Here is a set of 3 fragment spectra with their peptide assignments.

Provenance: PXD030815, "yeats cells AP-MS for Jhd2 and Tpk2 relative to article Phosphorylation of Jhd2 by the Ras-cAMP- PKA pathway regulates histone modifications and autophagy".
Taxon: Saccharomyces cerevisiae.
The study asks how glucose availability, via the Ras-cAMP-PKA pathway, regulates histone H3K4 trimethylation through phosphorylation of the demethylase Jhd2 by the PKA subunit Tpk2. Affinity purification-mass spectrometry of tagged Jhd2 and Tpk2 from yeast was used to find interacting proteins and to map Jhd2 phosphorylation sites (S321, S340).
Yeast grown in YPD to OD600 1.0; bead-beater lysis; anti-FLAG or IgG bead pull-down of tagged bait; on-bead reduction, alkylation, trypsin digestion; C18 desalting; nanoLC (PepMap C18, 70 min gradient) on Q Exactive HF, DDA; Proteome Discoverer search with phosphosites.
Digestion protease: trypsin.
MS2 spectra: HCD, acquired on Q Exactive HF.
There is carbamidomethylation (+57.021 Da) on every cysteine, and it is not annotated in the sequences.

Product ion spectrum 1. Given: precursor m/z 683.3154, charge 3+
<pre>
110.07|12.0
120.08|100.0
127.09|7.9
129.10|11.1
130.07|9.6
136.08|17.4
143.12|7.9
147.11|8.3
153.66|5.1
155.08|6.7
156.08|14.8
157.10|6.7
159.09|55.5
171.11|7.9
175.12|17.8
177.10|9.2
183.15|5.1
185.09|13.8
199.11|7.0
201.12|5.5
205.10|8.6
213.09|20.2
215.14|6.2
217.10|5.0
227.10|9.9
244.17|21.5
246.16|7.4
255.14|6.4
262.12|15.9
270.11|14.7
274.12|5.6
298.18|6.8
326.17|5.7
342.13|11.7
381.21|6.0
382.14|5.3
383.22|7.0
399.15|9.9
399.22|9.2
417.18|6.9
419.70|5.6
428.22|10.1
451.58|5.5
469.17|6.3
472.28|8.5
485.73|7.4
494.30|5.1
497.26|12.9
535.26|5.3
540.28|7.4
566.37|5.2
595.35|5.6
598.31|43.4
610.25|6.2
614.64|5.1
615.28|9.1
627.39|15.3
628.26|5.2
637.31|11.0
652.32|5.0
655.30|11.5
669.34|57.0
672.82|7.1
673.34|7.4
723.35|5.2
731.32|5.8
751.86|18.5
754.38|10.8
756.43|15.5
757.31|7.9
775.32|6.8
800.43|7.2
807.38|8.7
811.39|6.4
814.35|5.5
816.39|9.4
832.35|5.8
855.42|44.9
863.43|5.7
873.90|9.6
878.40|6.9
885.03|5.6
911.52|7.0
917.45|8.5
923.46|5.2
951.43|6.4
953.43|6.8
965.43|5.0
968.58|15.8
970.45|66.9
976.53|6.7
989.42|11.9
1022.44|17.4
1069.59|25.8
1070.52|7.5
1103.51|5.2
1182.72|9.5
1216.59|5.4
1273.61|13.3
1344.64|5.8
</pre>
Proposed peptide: FGPDEGTAGFVDWATNHAR
Probability: 0.99
Measured neutral mass: 2046.924 Da | Residues the ladder does not order: F1-G2
Assigned peaks:
mz,ion
175.12,y1
246.16,y2
383.22,y3
497.26,y4
598.31,y5
669.34,y6
855.42,y7
428.22,y7 2+
970.45,y8
485.73,y8 2+
535.26,y9 2+
1216.59,y10
1273.61,y11
637.31,y11 2+
1344.64,y12
672.82,y12 2+
723.35,y13 2+
751.86,y14 2+
816.39,y15 2+
873.90,y16 2+
615.28,y17 3+
205.10,b2
417.18,b4
775.32,b8
832.35,b9
652.32,y6-NH3
326.17,y6-H2O 2+
419.70,y7-NH3 2+
953.43,y8-NH3
807.38,y15-H2O 2+
757.31,b8-H2O
177.10,a2
127.09,int. GP-CO
155.08,int. GP
185.09,int. PD-CO
213.09,int. PD
270.11,int. GPD
342.13,int. PDE
399.15,int. GPDE
110.07,Imm-H
120.08,Imm-F
159.09,Imm-W

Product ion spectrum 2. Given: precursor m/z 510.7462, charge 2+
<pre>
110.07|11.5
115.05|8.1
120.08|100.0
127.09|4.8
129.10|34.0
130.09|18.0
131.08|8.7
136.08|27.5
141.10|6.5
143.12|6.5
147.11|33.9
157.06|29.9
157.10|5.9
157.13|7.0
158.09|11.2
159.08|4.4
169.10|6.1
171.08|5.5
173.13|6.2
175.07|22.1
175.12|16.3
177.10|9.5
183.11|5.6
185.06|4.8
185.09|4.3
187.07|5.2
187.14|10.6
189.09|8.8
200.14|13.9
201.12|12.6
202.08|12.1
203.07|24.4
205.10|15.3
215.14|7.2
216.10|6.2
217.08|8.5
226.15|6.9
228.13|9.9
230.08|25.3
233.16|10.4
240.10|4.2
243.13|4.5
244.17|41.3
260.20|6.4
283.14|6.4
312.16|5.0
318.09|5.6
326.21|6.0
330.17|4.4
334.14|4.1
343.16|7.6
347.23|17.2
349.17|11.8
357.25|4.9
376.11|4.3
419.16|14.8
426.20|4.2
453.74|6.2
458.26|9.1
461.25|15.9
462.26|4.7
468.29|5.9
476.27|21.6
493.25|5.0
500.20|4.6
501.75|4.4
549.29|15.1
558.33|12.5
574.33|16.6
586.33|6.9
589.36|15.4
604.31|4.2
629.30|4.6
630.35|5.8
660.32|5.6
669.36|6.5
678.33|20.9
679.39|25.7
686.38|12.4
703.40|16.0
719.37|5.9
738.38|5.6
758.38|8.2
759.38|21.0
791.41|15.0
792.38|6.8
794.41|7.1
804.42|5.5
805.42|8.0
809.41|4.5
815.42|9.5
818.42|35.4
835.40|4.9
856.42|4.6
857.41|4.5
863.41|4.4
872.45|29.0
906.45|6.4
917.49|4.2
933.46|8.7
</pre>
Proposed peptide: SDDNIESIK
Probability: 0.90
Measured neutral mass: 1019.478 Da | Residues the ladder does not order: none
Assigned peaks:
mz,ion
147.11,y1
260.20,y2
347.23,y3
476.27,y4
589.36,y5
703.40,y6
818.42,y7
933.46,y8
203.07,b2
318.09,b3
129.10,y1-H2O
130.09,y1-NH3
458.26,y4-H2O
185.06,b2-H2O
175.07,a2
343.16,int. DNI

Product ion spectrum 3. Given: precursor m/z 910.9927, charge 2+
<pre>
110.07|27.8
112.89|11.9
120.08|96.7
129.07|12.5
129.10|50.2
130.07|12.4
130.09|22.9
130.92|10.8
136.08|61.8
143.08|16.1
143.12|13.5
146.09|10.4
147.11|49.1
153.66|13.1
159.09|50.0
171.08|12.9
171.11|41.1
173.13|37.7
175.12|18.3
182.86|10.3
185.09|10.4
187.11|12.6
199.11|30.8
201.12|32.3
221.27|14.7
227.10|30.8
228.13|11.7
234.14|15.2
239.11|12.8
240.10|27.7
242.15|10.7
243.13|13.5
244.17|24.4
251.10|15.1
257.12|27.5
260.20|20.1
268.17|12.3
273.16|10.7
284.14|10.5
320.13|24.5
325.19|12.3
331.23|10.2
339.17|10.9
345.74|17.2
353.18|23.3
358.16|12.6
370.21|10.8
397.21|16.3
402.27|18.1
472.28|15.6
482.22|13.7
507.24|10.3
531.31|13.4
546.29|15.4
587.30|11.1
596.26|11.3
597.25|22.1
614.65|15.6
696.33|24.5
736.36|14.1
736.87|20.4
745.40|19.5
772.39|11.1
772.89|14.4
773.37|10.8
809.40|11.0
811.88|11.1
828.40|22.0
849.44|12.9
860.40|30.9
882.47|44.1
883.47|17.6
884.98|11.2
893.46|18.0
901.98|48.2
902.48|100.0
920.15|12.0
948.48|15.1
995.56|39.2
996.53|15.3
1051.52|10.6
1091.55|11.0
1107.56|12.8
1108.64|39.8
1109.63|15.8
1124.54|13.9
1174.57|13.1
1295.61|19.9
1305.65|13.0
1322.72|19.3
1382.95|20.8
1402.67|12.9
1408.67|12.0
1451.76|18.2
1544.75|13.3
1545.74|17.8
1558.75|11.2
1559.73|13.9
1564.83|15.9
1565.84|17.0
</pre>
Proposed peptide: QQLEDVLLHDVEAALK
Probability: 0.99
Measured neutral mass: 1819.971 Da | Residues the ladder does not order: D5-V6, D10-V11
Assigned peaks:
mz,ion
147.11,y1
260.20,y2
331.23,y3
402.27,y4
531.31,y5
745.40,y7
882.47,y8
995.56,y9
1108.64,y10
1322.72,y12
1451.76,y13
1564.83,y14
257.12,b2
370.21,b3
129.10,y1-H2O
130.09,y1-NH3
239.11,b2-H2O
240.10,b2-NH3
353.18,b3-NH3
482.22,b4-NH3
596.26,b5-H2O
597.25,b5-NH3
696.33,b6-NH3
809.40,b7-NH3
1174.57,b10-NH3
587.30,b10-H2O 2+
1402.67,b12-NH3
736.87,b13-H2O 2+
1544.75,b14-NH3
772.39,b14-H2O 2+
772.89,b14-NH3 2+
901.98,precursor-H2O 2+
902.48,precursor-NH3 2+
358.16,int. LED
110.07,Imm-H
1565.84,y14 13C